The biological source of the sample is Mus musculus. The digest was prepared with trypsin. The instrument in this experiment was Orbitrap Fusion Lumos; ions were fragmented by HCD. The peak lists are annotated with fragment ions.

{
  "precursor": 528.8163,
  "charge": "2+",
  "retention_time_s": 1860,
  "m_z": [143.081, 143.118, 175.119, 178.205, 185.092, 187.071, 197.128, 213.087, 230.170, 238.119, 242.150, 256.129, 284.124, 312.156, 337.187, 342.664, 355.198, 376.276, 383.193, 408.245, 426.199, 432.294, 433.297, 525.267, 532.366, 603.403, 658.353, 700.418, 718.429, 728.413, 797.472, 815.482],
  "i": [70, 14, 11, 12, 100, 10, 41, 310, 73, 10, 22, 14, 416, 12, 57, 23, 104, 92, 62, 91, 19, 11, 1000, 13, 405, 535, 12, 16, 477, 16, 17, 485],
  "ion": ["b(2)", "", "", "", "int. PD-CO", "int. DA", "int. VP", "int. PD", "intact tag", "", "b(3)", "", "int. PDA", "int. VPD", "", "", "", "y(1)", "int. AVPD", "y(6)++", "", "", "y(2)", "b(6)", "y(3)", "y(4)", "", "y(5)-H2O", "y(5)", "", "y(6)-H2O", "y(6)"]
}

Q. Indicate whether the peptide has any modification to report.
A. Yes. Mods: a TMT 6/10/11-plex tag on K9.

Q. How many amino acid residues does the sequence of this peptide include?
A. 9 residues.

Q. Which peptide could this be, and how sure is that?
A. AAVPDAVGK[+229.1629]
Estimated confidence: 99%

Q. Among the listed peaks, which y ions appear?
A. y1, y2, y3, y4, y5 and y6.

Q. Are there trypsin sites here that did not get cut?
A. Count: 0.